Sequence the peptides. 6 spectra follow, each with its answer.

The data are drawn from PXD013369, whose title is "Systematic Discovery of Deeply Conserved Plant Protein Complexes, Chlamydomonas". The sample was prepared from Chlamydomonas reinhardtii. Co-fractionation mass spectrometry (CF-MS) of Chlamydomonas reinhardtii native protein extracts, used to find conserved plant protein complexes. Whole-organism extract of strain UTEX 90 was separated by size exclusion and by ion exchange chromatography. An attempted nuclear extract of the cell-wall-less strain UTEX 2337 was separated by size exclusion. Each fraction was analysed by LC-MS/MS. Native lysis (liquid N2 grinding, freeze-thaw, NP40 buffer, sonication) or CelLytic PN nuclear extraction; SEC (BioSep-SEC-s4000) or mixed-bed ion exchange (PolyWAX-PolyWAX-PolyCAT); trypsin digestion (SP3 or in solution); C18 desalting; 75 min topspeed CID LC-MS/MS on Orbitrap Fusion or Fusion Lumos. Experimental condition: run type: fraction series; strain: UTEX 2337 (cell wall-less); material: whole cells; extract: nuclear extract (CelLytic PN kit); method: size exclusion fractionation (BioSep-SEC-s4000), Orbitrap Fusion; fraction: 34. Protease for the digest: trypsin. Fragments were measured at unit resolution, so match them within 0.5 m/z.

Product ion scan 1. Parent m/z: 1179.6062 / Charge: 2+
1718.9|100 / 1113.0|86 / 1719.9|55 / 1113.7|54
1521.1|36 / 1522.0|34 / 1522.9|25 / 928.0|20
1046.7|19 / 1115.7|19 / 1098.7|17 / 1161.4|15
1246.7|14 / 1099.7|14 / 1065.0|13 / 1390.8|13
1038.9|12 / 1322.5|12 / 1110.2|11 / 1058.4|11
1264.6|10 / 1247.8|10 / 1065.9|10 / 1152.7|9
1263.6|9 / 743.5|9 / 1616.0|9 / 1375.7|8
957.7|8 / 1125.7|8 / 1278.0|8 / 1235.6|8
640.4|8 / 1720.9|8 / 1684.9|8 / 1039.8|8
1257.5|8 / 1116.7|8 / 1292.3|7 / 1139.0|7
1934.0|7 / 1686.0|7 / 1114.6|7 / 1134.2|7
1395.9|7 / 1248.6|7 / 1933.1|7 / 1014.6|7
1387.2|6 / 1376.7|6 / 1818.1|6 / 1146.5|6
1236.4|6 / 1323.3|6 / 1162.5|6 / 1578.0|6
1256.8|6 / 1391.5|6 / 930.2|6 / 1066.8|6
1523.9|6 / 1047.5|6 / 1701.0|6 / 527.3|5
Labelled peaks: y7 (743.5) | y9 (957.7) | y11 (1115.7) | y12 (1246.7) | y13 (1375.7) | y16 (1718.9) | y17 (1818.1) | y18 (1933.1) | b7 (640.4) | b16 (1616.0) | y11-NH3 (1098.7) | y16-H2O (1701.0) | b17-H2O (1684.9) | y11-NH3 isotope (1099.7) | y11 isotope (1116.7) | y12 isotope (1247.8) | y13 isotope (1376.7) | b17-H2O isotope (1686.0) | y16 isotope (1719.9) | y18 isotope (1934.0)
Match: LGAAIDVPVFEMGTDVSPVEIAK (prob. 90%)
Formula: C106H172N24O34S

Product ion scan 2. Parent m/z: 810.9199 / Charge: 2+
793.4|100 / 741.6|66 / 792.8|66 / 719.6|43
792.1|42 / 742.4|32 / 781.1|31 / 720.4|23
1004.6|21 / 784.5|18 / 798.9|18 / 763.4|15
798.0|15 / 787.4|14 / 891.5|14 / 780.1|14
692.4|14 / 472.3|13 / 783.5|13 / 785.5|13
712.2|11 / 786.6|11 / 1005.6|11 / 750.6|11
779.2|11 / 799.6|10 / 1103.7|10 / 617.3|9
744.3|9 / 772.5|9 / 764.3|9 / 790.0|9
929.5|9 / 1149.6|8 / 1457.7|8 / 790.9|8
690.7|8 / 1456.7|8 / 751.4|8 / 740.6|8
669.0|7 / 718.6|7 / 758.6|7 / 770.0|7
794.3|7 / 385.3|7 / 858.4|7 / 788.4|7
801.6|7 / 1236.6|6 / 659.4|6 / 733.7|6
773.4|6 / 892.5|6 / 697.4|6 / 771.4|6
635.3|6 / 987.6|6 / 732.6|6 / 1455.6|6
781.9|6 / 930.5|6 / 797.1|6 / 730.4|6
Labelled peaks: y3 (385.3) | y4 (472.3) | y5 (635.3) | y6 (692.4) | y7 (763.4) | y8 (891.5) | y9 (1004.6) | y10 (1103.7) | b6 (617.3) | b7 (730.4) | b8 (858.4) | b9 (929.5) | b11 (1149.6) | b12 (1236.6) | y9-NH3 (987.6) | y7 isotope (764.3) | y8 isotope (892.5) | b9 isotope (930.5) | y9 isotope (1005.6)
Match: TDGMLVIQAGYSPLR (prob. 90%)
Formula: C71H117N19O22S

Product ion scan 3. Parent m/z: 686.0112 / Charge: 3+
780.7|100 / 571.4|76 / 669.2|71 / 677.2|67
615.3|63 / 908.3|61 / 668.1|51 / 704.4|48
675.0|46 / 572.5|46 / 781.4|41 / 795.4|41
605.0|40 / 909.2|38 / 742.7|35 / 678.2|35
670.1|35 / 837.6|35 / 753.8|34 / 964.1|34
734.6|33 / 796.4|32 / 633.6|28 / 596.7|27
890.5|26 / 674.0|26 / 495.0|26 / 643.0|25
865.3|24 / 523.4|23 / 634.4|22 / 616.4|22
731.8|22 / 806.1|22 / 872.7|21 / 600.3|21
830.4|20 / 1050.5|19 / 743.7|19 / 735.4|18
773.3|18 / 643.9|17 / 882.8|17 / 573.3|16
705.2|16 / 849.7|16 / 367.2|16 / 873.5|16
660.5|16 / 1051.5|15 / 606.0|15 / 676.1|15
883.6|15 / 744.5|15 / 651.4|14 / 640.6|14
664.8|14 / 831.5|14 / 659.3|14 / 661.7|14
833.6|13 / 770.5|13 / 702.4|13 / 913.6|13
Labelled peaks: y5 (571.4) | y6 (702.4) | y7 (773.3) | y8 (830.4) | y10 (1050.5) | y15 2+ (780.7) | y17 2+ (872.7) | y18 2+ (908.3) | b8 (770.5) | b4-NH3 (367.2) | b9-NH3 (890.5) | y8 isotope (831.5) | y10 isotope (1051.5)
Match: QLAALGSEHVGYGAMPLEGR (prob. 99%)
Formula: C89H142N26O28S

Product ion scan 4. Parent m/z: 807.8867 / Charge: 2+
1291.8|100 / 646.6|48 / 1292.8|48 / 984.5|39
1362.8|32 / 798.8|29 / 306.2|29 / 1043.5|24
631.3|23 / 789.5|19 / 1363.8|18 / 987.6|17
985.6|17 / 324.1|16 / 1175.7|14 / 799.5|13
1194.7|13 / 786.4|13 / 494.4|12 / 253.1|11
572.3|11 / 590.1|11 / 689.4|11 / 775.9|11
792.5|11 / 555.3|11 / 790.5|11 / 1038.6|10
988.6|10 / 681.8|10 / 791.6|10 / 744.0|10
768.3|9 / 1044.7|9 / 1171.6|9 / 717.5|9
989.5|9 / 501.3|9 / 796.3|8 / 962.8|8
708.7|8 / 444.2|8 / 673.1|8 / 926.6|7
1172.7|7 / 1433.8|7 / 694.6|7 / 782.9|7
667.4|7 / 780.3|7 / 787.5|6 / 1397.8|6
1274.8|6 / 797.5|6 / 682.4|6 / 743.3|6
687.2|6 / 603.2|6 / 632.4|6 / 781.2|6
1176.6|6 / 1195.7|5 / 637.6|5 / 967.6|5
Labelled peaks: y4 (444.2) | y5 (572.3) | y9 (984.5) | y11 (1194.7) | y12 (1291.8) | y12 2+ (646.6) | y13 (1362.8) | b2 (253.1) | b3 (324.1) | b6 (631.3) | b10 (1043.5) | b11 (1171.6) | b13 (1397.8) | y5-NH3 (555.3) | y9-NH3 (967.6) | y12-NH3 (1274.8) | y12-H2O 2+ (637.6) | y13-H2O 2+ (673.1) | b3-H2O (306.2) | b5-NH3 (501.3) | precursor-H2O 2+ (798.8) | b6 isotope (632.4) | y9 isotope (985.6) | b10 isotope (1044.7) | b11 isotope (1172.7) | y11 isotope (1195.7) | y12 isotope (1292.8) | y13 isotope (1363.8)
Match: HDAPPLPAEDQPEAK (prob. 99%)
Formula: C70H107N19O25

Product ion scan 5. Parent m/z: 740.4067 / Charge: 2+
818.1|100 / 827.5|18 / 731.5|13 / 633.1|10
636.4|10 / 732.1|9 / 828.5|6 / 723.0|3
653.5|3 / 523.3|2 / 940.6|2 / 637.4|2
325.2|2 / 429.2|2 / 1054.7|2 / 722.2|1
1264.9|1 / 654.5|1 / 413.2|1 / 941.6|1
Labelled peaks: y8 (827.5) | y12 2+ (633.1) | b6 (653.5) | b5-NH3 (523.3) | b6-NH3 (636.4) | precursor-H2O 2+ (731.5) | b6-NH3 isotope (637.4) | b6 isotope (654.5) | y8 isotope (828.5)
Match: QSPINIPLNTSAPK (prob. 90%)
Formula: C65H110N18O21

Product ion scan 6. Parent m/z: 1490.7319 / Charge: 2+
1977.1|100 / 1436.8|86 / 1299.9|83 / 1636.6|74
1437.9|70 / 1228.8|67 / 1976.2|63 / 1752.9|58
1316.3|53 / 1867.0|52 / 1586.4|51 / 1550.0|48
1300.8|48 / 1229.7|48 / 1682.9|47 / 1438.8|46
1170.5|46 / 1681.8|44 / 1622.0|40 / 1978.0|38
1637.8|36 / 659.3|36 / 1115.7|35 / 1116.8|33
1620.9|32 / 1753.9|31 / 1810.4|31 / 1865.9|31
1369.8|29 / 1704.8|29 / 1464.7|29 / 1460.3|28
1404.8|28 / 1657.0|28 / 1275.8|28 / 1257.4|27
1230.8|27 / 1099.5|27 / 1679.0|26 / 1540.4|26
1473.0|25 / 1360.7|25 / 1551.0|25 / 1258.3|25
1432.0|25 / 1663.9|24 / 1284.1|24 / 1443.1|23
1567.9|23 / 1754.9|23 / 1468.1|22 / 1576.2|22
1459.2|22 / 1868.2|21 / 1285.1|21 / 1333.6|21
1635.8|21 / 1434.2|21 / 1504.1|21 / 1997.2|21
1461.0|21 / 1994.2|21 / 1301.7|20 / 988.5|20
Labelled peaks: y7 (659.3) | y11 (1115.7) | y12 (1228.8) | y13 (1299.9) | y14 (1436.8) | y15 (1550.0) | y16 (1620.9) | y19 (1976.2) | y22 2+ (1170.5) | b12 (1360.7) | b15 (1681.8) | b16 (1752.9) | b17 (1865.9) | b18 (1994.2) | b15-H2O (1663.9) | y12 isotope (1229.7) | y13 isotope (1300.8) | y14 isotope (1437.9) | y15 isotope (1551.0) | b15 isotope (1682.9) | b16 isotope (1753.9)
Match: GWGIVEFESPEEALHAIQTLNGAELGGR (prob. 90%)
Formula: C132H202N36O43